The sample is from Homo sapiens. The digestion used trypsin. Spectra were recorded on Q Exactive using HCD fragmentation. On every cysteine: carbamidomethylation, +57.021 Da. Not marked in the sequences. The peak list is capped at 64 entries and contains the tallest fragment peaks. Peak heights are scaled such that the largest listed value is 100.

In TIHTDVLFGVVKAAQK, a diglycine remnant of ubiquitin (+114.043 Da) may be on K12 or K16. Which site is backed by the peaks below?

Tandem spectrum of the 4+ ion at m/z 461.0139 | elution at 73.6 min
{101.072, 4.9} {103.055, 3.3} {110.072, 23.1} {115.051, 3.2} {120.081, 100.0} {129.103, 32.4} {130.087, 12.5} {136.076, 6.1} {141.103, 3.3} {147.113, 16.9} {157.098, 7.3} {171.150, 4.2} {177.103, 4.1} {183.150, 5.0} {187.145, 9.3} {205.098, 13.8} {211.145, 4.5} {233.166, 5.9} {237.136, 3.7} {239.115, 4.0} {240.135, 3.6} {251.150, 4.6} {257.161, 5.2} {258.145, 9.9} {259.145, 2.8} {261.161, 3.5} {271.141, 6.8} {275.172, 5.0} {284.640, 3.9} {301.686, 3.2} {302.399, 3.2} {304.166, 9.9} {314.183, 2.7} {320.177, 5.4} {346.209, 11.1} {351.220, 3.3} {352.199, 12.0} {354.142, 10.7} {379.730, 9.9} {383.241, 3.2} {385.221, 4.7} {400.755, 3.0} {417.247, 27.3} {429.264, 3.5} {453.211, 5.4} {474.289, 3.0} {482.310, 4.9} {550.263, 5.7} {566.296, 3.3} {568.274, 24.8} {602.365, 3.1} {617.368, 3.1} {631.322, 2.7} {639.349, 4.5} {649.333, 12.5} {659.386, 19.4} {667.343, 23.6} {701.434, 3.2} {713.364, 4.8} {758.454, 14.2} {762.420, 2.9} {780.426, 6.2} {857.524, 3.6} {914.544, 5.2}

K12 carries the modification: TIHTDVLFGVVK(+114.04)AAQK. K12, not K16, is consistent with y1 at 147.113, y3 at 346.209 and y4 at 417.247.

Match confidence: 99%
Matched peaks: 101.072 (imm(Q)) | 110.072 (imm(H)) | 120.081 (imm(F)) | 129.103 (y1-H2O) | 130.087 (y1-NH3) | 147.113 (y1) | 157.098 (internal-GV) | 177.103 (internal-FG-CO) | 187.145 (a2) | 205.098 (internal-FG) | 233.166 (internal-LF-CO) | 239.115 (internal-HT) | 251.150 (internal-IH) | 257.161 (y2-H2O) | 258.145 (y2-NH3) | 261.161 (internal-LF) | 271.141 (internal-AAQ) | 275.172 (y2) | 284.640 (b5 2+) | 304.166 (internal-FGV) | 314.183 (internal-K(+114.04)A) | 346.209 (y3) | 352.199 (b3) | 354.142 (internal-HTD) | 379.730 (y6 2+) | 385.221 (internal-K(+114.04)AA) | 417.247 (y4) | 429.264 (y7 2+) | 453.211 (internal-HTDV) | 550.263 (b5-H2O) | 568.274 (b5) | 639.349 (a6) | 649.333 (b6-H2O) | 659.386 (y5) | 667.343 (b6) | 758.454 (y6) | 762.420 (b7-H2O) | 780.426 (b7) | 857.524 (y7) | 914.544 (y8)